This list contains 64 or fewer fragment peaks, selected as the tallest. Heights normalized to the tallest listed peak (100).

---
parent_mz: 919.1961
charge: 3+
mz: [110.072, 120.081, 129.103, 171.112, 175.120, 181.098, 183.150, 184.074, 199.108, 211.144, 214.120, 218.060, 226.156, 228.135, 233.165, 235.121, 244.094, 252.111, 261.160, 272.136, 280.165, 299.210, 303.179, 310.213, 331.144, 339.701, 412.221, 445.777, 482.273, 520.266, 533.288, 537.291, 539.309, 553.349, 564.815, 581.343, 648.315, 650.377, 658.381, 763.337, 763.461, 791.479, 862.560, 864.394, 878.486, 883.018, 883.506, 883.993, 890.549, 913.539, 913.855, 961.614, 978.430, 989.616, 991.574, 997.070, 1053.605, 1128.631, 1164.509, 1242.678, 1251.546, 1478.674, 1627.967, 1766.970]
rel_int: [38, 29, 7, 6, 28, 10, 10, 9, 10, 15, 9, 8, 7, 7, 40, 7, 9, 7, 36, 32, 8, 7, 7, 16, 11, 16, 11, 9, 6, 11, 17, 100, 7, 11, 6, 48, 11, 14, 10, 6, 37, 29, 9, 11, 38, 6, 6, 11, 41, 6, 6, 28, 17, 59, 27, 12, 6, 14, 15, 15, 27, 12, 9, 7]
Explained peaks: {"y_1": 175.120, "y_2": 303.179, "y_4": 537.291, "y_5": 650.377, "y_6": 763.461, "y_7": 878.486, "y_8": 991.574, "y_9": 1128.631, "y_9^2+": 564.815, "y_10": 1242.678, "y_15": 1766.970, "y_15^2+": 883.993, "b_2": 272.136, "b_4": 482.273, "b_5": 581.343, "b_6^2+": 339.701, "b_7": 791.479, "b_8": 890.549, "b_8^2+": 445.777, "b_9": 989.616, "b_15": 1627.967, "b_16^2+": 883.018, "b_18^2+": 997.070, "b_19^2+": 1053.605, "y_4-NH3": 520.266, "a_5": 553.349, "a_8": 862.560, "int(PT-CO)": 171.112, "int(PT-H2O)": 181.098, "int(PL-CO)": 183.150, "int(PT)": 199.108, "int(PL)": 211.144, "int(VN)": 214.120, "int(NL)": 228.135, "int(PH)": 235.121, "int(NH)": 252.111, "int(PLV)": 310.213, "int(PTVN)": 412.221, "imm. H": 110.072}
Peptide: RDPLVPLVVPTVNLNHLDLIPHQR, 99%
PTMs: none
Chemical formula: C125H207N37O33
Precursor error: +0.3 ppm
Matched intensity: 68%
Bonds covered: 16 of 23
Observed mass: 2754.566 Da
Order taken from the database: R1-D2, P3-L4, P10-L14, P21-H22

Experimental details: The sample originates from Neurospora crassa. Digested with trypsin. Analysis was carried out on Q Exactive.